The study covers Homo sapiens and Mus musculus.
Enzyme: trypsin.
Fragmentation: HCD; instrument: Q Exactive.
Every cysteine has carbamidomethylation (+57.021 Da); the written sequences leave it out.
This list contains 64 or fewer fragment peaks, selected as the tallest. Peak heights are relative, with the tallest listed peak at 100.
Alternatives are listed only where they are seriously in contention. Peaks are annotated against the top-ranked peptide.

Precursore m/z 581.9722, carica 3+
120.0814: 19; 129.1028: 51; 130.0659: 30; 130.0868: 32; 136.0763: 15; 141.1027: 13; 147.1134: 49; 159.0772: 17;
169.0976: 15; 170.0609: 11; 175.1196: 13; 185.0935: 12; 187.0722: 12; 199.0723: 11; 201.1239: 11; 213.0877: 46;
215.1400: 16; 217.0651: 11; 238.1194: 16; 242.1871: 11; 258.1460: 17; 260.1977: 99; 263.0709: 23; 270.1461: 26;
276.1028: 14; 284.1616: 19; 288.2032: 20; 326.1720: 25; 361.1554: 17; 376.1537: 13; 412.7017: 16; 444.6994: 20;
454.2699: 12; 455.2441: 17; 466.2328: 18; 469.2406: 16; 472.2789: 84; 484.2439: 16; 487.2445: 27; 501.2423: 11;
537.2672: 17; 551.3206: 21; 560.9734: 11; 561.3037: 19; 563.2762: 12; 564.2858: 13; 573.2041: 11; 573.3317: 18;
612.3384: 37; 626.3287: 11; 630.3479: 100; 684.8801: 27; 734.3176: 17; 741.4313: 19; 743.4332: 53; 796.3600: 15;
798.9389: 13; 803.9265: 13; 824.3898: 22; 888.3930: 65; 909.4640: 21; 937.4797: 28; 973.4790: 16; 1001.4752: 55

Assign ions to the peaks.
630.3479 y6, 260.1977 y2, 472.2789 y4, 888.3930 b8, 1001.4752 b9, 743.4332 y7, 129.1028 y1-H2O, 147.1134 y1, 213.0877 int PD, 612.3384 y6-H2O, 130.0868 y1-NH3, 937.4797 b9-CH4SO, 684.8801 y13^2+, 326.1720 int PDL, 263.0709 b2, 824.3898 b8-CH4SO, 444.6994 b8^2+, 573.3317 y5, 159.0772 int GT, 734.3176 b6, 973.4790 a9, 376.1537 b3, 798.9389 y15^2+, 454.2699 y4-H2O, 185.0935 int SP, 199.0723 b2-CH4SO, 501.2423 b9^2+, 242.1871 y2-H2O

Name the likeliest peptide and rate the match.
M[Oxidation]DIDRSPGLLGTPDLK - 0.99

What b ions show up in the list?
b2, b3, b6, b8 and b9.

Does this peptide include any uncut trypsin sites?
Missed cleavage count: 1; located after R5.

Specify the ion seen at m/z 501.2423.
Identity of m/z 501.2423: b9^2+ - the first 9 residues (MDIDRSPGL), charge 2+.

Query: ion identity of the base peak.
The peak at m/z 630.3479 is the ion y6, which here means the last 6 residues (GTPDLK), charge 1+.